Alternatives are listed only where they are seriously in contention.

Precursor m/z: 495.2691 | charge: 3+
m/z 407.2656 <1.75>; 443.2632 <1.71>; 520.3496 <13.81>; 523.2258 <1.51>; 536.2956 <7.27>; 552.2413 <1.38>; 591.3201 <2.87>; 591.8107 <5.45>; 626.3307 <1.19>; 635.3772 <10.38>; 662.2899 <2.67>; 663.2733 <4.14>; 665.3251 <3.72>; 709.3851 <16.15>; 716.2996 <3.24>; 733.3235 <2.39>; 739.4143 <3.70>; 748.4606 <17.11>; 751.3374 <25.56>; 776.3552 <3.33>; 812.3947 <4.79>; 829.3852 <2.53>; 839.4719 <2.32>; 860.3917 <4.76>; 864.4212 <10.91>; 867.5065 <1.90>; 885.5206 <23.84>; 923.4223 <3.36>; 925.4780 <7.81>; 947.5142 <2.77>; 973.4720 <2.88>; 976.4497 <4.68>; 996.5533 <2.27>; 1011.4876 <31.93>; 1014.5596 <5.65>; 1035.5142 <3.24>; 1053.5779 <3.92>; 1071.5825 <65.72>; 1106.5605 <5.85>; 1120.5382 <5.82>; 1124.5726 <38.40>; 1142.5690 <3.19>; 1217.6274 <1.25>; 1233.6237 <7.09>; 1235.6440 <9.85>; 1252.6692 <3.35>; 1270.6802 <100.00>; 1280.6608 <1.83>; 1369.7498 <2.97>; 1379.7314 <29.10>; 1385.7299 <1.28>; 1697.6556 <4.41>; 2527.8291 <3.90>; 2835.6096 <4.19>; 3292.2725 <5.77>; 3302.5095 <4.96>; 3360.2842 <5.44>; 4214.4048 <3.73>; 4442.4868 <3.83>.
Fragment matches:
ion	m/z
y3 +FLK	407.27
y4 +I	520.35
y5 +D	635.38
y6 +L	748.46
y7 +H	885.52
y7++	443.26
y8 +E	1014.56
y9 +G	1071.58
y9++	536.30
y11 +AQ	1270.68
y12 +V	1369.75
y7-H2O	867.51
y8-H2O	996.55
y9-H2O	1053.58
y10-H2O++	591.32
y10-NH3++	591.81
y11-H2O	1252.67
Candidates, best first:
#1 NVAQGEHLDIFLK, 99%
Modified residues: none
Formula: C67H106N18O20
Theoretical neutral mass: 1482.7831 Da
Matched intensity: 48%
Bonds covered: 9 of 12
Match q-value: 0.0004
Protein match: Adenylate kinase (adk, Q18CH9)
Measured neutral mass: 1482.785 Da

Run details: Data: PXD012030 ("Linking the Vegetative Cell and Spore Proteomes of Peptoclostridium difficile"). Sample species: Clostridioides difficile 630. Recorded for this sample: strain: 630; method: 15N metabolic labelling; ZIC-HILIC fractionation; nanoLC FT-ICR MS/MS. Enzyme used for proteolysis: trypsin.